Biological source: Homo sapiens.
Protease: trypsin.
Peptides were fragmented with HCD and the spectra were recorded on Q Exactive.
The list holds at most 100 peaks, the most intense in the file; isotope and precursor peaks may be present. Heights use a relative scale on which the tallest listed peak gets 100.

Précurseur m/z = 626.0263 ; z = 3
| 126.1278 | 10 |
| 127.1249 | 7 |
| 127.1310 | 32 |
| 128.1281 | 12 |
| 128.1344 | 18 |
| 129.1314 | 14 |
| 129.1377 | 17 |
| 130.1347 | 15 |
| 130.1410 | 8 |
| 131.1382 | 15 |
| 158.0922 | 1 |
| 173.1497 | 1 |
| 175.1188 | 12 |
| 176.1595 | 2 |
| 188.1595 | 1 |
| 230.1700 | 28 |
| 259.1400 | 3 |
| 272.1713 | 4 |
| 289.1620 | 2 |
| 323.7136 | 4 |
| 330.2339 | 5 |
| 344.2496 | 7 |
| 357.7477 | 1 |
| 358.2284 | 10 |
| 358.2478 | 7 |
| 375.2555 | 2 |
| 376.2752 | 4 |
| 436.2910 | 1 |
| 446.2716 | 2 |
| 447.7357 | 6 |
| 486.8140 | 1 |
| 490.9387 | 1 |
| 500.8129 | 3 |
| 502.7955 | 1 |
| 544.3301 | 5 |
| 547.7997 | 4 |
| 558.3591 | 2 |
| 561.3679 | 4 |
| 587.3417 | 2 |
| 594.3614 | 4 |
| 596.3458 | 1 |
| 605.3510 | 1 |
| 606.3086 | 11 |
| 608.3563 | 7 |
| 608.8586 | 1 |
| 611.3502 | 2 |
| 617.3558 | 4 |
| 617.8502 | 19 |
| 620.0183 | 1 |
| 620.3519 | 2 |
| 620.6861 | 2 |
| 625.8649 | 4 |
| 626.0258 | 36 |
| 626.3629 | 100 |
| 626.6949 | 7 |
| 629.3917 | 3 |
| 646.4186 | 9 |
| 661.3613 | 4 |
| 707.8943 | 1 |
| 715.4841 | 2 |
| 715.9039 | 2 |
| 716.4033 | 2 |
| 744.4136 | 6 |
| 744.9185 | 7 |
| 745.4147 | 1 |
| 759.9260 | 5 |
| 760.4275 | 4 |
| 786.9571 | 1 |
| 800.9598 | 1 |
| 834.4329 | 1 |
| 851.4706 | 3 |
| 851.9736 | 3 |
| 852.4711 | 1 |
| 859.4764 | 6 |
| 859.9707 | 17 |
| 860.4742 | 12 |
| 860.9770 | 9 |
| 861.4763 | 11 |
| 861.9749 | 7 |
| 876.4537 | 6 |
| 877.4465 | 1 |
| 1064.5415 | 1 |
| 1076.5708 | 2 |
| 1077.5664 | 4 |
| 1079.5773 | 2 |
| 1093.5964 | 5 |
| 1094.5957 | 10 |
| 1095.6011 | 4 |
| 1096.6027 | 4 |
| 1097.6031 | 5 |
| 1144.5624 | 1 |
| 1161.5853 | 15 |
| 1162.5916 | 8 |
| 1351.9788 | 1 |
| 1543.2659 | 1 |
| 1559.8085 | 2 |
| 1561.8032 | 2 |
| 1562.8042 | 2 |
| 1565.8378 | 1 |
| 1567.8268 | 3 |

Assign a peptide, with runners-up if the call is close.
[TMT6plex]-QK[TMT6plex]PSTSQSQGLTR
Est. probability: 0.99

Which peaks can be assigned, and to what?
126.1278  reporter ion
127.1249  reporter ion
127.1310  reporter ion
128.1281  reporter ion
128.1344  reporter ion
129.1314  reporter ion
129.1377  reporter ion
130.1347  reporter ion
130.1410  reporter ion
131.1382  reporter ion
158.0922  y1-17
175.1188  y1
230.1700  whole tag
259.1400  y2-17
330.2339  a1
358.2284  b1
358.2478  b2^2
446.2716  y4
500.8129  b5^2
544.3301  b6^2
608.3563  b7^2
608.8586  b7^2 M+1
620.0183  precursor-18^3
620.3519  precursor-17^3
620.6861  precursor-17^3 M+1
626.0258  precursor^3
661.3613  y6
715.4841  b2
715.9039  b9^2
716.4033  b9^2 M+1
744.4136  b10^2
744.9185  b10^2 M+1
745.4147  b10^2 M+2
759.9260  y12^2
760.4275  y12^2 M+1
800.9598  b11^2
876.4537  y8
1064.5415  y10
1144.5624  y11-17
1161.5853  y11
1162.5916  y11 M+1

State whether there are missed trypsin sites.
Zero.

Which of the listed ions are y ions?
y1, y4, y6, y8, y10, y11 and y12.